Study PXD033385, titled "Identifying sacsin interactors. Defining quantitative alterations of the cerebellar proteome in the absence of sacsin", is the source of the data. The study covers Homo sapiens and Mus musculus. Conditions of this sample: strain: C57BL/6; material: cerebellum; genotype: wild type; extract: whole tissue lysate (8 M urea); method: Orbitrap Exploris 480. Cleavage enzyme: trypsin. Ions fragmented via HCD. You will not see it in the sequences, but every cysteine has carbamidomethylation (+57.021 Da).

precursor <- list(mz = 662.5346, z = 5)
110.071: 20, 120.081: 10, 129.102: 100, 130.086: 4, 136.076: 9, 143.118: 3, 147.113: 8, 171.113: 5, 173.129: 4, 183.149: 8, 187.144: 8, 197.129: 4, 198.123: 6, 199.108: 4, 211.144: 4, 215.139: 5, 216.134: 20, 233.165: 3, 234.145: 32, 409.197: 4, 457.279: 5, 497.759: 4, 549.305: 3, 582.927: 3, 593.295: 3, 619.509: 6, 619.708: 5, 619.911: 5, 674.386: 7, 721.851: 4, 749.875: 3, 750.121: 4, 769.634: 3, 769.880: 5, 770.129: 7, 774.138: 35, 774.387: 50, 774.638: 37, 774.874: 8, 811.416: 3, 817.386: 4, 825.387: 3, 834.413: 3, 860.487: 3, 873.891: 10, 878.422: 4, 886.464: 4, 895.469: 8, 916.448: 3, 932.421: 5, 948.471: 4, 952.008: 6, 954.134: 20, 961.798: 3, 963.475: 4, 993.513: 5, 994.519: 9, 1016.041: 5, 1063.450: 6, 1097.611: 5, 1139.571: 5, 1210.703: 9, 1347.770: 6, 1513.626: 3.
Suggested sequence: SKPLLFRPIMELHPEDTLQMDSHMLDSK (90%)
Modified residues: none; Theoretical neutral mass: 3307.6403 Da; Mass error: -1.1 ppm; Matched intensity: 45%; Taxon: Mus musculus; Precursor neutral mass: 3307.637 Da; Residues the ladder does not order: S1-K2, P3-L4, L5-H13, P14-Q19, S22-H23, M24-D26
Fragment annotation: 147.113: y1 | 234.145: y2 | 593.295: y5 | 817.386: y7 | 409.197: y7++ | 932.421: y8 | 1063.450: y9 | 873.891: y15++ | 582.927: y15+++ | 961.798: y24+++ | 619.509: y26^5 | 216.134: b2 | 129.102: y1-H2O | 130.086: y1-NH3 | 198.123: b2-H2O | 199.108: b2-NH3 | 994.519: b17-NH3++ | 110.071: Imm-H | 120.081: Imm-F | 619.708: y26^5 M+1 | 619.911: y26^5 M+2